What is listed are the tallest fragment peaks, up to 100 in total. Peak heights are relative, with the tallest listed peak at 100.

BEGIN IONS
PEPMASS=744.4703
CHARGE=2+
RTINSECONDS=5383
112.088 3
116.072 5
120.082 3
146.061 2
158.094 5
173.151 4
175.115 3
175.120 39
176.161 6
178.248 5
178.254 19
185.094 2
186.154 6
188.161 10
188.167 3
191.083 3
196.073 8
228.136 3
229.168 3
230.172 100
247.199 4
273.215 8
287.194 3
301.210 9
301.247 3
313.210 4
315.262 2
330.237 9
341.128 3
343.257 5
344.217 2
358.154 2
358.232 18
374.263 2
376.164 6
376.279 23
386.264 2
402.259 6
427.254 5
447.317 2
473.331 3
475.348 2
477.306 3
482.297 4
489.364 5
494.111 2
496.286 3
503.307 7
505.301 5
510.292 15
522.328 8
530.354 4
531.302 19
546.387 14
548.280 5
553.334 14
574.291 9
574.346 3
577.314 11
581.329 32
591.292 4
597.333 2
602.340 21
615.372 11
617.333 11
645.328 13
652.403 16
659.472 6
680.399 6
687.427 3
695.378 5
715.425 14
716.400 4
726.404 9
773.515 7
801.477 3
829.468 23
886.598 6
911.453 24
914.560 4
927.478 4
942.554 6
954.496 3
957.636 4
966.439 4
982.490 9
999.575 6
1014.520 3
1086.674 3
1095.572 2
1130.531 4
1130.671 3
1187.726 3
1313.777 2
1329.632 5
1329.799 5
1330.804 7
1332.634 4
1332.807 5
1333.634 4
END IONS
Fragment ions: whole tag = 230.172, y1+ = 376.279, b6+ = 829.468, b4+ = 602.340, b3+ = 531.302, y3+ = 546.387, b5+ = 715.425, b1+ = 301.210, a1+ = 273.215, a3+ = 503.307, y5+ = 773.515, b8+ = 999.575, y4+ = 659.472, b2+ = 402.259, b7+ = 942.554, y6+ = 886.598, y2+ = 489.364, y7+ = 957.636, a7+ = 914.560, a6+ = 801.477, a5+ = 687.427, a4+ = 574.346, y8+ = 1086.674, y9+ = 1187.726, a2+ = 374.263
Best hit: [TMT6plex]-ATEALNIGLK[TMT6plex]
Match probability: 99%
Lower-ranked matches: -
Cleavages seen: 9 of 9; From protein: cysteine desulfurase (Dhaf_1038, B8FZM4); Position in protein: 72-81; Protein's organism: Desulfitobacterium hafniense; Precursor neutral mass: 1486.926 Da; Termini: one end was not made by the enzyme; Order not shown by the fragments: none

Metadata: The biological source of the sample is Desulfitobacterium hafniense DCB-2. Sample details: strain: DCB-2; material: cells; extract: OFF-Gel peptide fraction; fraction: 07. Protease used: trypsin. Acquired on Orbitrap Fusion Lumos with HCD.